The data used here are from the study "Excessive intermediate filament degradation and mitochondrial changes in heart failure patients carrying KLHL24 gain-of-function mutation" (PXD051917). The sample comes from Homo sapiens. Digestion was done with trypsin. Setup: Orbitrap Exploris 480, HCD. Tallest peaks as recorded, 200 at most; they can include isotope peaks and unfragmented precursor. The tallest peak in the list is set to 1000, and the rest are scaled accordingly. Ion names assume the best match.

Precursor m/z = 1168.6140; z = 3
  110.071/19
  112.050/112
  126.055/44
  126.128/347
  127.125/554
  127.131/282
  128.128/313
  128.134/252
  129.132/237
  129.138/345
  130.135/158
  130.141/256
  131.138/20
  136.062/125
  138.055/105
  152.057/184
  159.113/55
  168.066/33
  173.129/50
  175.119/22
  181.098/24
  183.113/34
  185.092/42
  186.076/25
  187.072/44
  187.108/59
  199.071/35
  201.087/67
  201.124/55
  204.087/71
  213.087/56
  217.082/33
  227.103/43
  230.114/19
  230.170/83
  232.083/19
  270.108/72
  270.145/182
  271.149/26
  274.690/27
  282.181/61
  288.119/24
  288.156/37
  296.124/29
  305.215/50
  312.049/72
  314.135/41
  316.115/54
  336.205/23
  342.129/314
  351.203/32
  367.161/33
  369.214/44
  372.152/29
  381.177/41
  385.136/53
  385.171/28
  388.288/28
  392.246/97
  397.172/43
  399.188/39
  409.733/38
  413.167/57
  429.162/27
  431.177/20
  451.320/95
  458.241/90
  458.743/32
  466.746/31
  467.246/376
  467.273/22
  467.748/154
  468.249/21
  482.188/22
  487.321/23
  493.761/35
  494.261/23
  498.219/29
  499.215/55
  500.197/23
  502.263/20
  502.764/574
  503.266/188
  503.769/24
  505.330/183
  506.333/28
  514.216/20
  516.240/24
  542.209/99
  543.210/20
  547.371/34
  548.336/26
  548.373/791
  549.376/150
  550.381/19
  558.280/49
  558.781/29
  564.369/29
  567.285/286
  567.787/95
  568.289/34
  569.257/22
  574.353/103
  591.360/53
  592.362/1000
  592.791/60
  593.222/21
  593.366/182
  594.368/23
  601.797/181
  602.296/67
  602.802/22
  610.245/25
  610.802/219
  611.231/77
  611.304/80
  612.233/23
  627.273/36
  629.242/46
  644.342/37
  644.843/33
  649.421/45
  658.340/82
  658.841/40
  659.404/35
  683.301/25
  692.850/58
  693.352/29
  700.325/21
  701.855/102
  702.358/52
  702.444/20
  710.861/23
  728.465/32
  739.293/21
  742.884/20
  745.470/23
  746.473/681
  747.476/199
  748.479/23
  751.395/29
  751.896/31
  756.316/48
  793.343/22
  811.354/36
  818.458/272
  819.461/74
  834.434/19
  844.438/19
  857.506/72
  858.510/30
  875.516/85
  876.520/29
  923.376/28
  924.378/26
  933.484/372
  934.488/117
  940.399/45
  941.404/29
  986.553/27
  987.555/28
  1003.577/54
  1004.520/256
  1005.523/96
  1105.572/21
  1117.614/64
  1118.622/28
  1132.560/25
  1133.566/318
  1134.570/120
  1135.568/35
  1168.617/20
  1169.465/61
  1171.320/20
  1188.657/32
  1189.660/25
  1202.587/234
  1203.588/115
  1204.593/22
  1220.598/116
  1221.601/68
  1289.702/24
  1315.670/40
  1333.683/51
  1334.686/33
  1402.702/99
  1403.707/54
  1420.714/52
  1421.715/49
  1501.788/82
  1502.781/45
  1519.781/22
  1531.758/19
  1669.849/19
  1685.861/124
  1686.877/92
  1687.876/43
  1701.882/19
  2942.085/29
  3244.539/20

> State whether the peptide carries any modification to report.
Yes. Mods: a TMTpro tag on the N-terminus and a TMTpro tag on K28.

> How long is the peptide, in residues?
Its length is 28 residues.

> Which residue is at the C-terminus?
Lysine (K)

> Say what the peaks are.
451.320 y1
548.373 y2
274.690 y2²⁺
649.421 y3
746.473 y4
875.516 y5
1003.577 y6
1117.614 y7
1188.657 y8
1289.702 y9
1501.788 y11
751.395 y11²⁺
1685.861 y13
392.246 b1
505.330 b2
592.362 b3
818.458 b5
933.484 b6
1004.520 b7
1133.566 b8
1220.598 b9
1333.683 b10
1420.714 b11
1519.781 b12
728.465 y4-H2O
857.506 y5-H2O
986.553 y6-NH3
742.884 y11-NH3²⁺
834.434 y13-H2O²⁺
487.321 b2-H2O
574.353 b3-H2O
1202.587 b9-H2O
1315.670 b10-H2O
1402.702 b11-H2O
1701.882 b14-H2O
564.369 a3
1105.572 a8
1168.617 parent³⁺
159.113 internal SV-CO
173.129 internal LS-CO
183.113 internal LS-H2O
185.092 internal SP
187.072 internal DA
187.108 internal SV
199.071 internal ES-H2O
201.087 internal AE
201.124 internal LS
213.087 internal PD
217.082 internal ES
227.103 internal PE
270.108 internal AES-H2O
270.145 internal SLS-H2O
288.119 internal AES
288.156 internal SLS
296.124 internal SPE-H2O
314.135 internal SPE
316.115 internal EDA
342.129 internal PED
372.152 internal NQE
385.171 internal PDTA
397.172 internal PSPD
413.167 internal PEDA
429.162 internal SPED
498.219 internal PSPDT
499.215 internal PDTAN
542.209 internal PEDAE
569.257 internal PSPDTA
627.273 internal PDTANQ
629.242 internal PEDAES
305.215 whole tag
126.128 reporter ion
127.125 reporter ion
127.131 reporter ion
128.128 reporter ion
128.134 reporter ion
129.132 reporter ion
129.138 reporter ion
130.135 reporter ion
130.141 reporter ion
131.138 reporter ion
271.149 internal SLS-H2O isotope
506.333 b2 isotope
543.210 internal PEDAE isotope
549.376 y2 isotope
550.381 y2 2nd isotope
593.366 b3 isotope
594.368 b3 2nd isotope
747.476 y4 isotope
748.479 y4 2nd isotope
751.896 y11²⁺ isotope
819.461 b5 isotope
858.510 y5-H2O isotope
876.520 y5 isotope
934.488 b6 isotope
987.555 y6-NH3 isotope
1005.523 b7 isotope
1118.622 y7 isotope
1134.570 b8 isotope
1135.568 b8 2nd isotope
1189.660 y8 isotope
1203.588 b9-H2O isotope
1204.593 b9-H2O 2nd isotope
1221.601 b9 isotope
1334.686 b10 isotope
1403.707 b11-H2O isotope
1421.715 b11 isotope
1502.781 y11 isotope
1686.877 y13 isotope
1687.876 y13 2nd isotope

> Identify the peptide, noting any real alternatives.
#1 (+304.21)-SLSPEDAESLSVLSVPSPDTANQEPTPK(+304.21) - secure

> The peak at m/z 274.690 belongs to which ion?
The peak at m/z 274.690 is the ion y2²⁺, which here means the last 2 residues (PK), charge 2+.

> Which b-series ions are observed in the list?
b1, b2, b3, b5, b6, b7, b8, b9, b10, b11 and b12.

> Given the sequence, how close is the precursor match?
The computed m/z is 1168.6131; the error is therefore +0.7 ppm.

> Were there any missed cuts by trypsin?
No, none.